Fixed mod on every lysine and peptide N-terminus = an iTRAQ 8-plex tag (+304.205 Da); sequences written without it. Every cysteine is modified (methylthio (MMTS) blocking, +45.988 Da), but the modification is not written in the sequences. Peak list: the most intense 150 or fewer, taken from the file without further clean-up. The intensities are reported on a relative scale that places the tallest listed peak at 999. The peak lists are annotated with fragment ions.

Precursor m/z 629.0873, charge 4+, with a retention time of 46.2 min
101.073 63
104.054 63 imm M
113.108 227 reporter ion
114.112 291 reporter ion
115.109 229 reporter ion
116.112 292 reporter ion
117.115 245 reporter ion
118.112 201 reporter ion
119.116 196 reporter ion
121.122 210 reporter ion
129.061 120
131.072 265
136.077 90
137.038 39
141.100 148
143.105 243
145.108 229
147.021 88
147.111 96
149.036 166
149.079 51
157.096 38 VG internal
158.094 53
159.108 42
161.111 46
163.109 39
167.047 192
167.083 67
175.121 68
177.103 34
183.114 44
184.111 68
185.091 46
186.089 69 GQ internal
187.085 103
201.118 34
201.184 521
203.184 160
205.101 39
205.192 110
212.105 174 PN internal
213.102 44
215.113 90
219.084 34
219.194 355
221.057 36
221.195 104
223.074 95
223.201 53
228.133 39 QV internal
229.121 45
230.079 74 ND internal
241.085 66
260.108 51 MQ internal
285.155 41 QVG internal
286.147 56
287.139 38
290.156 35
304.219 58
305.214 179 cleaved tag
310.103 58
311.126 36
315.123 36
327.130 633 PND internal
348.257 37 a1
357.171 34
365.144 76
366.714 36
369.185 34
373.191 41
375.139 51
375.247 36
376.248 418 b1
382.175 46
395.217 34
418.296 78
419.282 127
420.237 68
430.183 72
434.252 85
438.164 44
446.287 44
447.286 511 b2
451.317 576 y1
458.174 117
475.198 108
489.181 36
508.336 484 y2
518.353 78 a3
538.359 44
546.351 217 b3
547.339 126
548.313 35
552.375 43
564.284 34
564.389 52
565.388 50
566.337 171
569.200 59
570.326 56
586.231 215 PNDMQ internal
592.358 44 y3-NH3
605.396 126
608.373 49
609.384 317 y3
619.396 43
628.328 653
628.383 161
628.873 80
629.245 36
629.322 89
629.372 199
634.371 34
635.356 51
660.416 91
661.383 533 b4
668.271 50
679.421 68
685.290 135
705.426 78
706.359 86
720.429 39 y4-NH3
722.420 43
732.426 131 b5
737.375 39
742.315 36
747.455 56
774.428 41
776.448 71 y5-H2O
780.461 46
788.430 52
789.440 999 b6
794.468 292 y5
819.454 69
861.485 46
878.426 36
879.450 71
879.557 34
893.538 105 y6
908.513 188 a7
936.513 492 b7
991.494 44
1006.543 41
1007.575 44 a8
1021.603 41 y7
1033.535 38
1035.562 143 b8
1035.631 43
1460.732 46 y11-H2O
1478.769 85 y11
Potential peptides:
- AAVDAGFVPNDMQVGQTGK (near certain)
Mods: only the fixed ones | Molecular formula: C95[13C]14H177N29[15N]2O34S | Theoretical neutral mass: 2512.3205 Da | Matched intensity: 51% | Protein: Electron transfer flavoprotein subunit alpha, mitochondrial (ETFA, P13804) | Protein positions: 250-268 | Precursor neutral mass: 2512.320 Da

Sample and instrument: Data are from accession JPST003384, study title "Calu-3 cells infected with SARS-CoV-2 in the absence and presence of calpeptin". The sample was taken from Homo sapiens. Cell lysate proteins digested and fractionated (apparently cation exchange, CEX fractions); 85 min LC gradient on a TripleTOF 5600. Sample conditions: strain: Calu-3; material: cells. Protein cleavage by trypsin. Spectra from TripleTOF 5600.